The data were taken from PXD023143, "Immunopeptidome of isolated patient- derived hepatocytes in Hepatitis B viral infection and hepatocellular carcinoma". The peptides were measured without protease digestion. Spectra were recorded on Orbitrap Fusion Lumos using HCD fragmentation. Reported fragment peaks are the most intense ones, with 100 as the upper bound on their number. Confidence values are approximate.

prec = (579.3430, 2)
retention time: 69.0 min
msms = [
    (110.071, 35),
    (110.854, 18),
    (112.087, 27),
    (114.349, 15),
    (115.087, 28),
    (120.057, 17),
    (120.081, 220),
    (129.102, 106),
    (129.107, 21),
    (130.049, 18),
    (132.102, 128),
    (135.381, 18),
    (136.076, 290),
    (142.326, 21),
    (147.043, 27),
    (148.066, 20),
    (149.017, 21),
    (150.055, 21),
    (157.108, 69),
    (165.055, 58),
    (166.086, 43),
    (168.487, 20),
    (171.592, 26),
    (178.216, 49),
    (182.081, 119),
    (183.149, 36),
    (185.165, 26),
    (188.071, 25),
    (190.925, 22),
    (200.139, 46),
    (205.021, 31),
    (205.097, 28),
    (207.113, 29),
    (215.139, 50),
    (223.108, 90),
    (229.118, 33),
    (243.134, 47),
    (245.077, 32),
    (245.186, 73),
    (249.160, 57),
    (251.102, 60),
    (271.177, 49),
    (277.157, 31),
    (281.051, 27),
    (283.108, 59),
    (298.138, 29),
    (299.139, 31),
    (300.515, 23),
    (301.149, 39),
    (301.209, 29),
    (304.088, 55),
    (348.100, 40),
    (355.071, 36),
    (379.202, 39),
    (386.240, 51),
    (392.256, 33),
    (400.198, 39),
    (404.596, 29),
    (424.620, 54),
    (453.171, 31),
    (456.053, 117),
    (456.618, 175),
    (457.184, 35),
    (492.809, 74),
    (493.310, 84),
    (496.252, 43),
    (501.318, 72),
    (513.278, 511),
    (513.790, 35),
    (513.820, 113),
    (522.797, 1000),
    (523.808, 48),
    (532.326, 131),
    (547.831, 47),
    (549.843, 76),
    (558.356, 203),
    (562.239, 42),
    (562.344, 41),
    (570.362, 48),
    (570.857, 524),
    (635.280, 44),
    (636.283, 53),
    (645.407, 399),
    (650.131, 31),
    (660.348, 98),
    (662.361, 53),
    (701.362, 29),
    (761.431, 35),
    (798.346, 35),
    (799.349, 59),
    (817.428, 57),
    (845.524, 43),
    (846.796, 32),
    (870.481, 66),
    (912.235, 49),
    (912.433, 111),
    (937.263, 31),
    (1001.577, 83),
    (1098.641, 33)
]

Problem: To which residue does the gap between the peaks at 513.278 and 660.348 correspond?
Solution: Here the gap is 147.070, a match for phenylalanine (F) with its residue mass of 147.068.

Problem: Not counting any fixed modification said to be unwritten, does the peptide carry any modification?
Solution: No reportable modification.

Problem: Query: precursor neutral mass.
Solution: 1156.671 Da, i.e. (m/z − 1.00728) × 2.

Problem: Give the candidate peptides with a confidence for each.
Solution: RQIDFPLRI (prob. 0.99)

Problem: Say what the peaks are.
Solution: b4 = 513.278 | y5 = 645.407 | immonium F = 120.081 | y1 = 132.102 | b5 = 660.348 | y8 = 1001.577 | b7 = 870.481 | y2-17 = 271.177 | b4-17 = 496.252 | b6^2 = 379.202 | immonium R-17 = 112.087

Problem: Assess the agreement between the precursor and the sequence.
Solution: m/z (calc) = 579.3431; error = -0.2 ppm.

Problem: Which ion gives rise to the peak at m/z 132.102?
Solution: m/z 132.102: y1, the last residue (I), charge 1+.

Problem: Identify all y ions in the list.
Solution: y1, y5 and y8.